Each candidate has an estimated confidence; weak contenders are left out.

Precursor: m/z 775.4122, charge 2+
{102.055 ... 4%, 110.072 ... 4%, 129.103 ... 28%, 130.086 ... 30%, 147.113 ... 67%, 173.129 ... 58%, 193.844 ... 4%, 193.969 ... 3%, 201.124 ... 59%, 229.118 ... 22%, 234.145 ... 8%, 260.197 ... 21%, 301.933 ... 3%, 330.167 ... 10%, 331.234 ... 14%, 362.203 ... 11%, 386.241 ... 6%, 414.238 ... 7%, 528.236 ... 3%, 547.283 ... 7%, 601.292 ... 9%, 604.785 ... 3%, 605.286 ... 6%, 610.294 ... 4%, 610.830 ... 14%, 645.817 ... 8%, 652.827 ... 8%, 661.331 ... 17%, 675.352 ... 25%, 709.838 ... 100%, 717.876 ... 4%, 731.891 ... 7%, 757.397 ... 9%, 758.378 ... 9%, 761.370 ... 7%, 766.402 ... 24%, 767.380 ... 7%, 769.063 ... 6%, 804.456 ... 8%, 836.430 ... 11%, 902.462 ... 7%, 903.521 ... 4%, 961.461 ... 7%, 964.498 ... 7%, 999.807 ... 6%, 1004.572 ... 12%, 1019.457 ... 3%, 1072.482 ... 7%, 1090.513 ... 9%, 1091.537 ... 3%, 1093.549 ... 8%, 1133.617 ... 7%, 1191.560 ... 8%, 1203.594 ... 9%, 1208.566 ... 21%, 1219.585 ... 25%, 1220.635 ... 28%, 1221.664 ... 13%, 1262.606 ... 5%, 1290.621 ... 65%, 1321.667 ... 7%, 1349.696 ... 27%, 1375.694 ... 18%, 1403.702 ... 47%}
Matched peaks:
147.113	y1 +K
260.197	y2 +I
331.234	y3 +A
804.456	y7
903.521	y8 +V
1004.572	y9 +T
1133.617	y10 +E
1220.635	y11 +S
610.830	y11++
1349.696	y12 +E
675.352	y12++
731.891	y13++ +I
201.124	b2 +SI
330.167	b3 +E
902.462	b8
1219.585	b11 +TSE
610.294	b11++
1290.621	b12 +A
645.817	b12++
1403.702	b13 +I
129.103	y1-H2O
130.086	y1-NH3
528.236	b5-H2O
601.292	b11-H2O++
173.129	a2
766.402	precursor-H2O++
102.055	imm. E
Peptide: SIESETVRTSEAIK
Match probability: 99%
PTMs: none; Monoisotopic mass: 1548.7995 Da; Cleavages seen: 11 of 13; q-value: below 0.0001; Source protein: Mitochondrial import inner membrane translocase subunit TIM44 (Timm44, O35857); Protein positions: 106-119; Observed mass: 1548.810 Da

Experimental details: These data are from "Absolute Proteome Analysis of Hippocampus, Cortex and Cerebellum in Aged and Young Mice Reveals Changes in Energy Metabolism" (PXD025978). Sample origin: Mus musculus. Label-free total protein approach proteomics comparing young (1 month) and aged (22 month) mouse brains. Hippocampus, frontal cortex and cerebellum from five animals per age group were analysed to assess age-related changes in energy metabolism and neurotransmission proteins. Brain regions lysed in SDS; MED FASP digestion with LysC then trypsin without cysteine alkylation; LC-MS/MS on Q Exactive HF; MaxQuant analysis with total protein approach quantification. Experimental condition: strain: C57BL/10J; extract: SDS lysate, MED FASP LysC and trypsin digest. Protein cleavage by trypsin. The mass spectrometer used was Q Exactive HF, with HCD as the fragmentation method.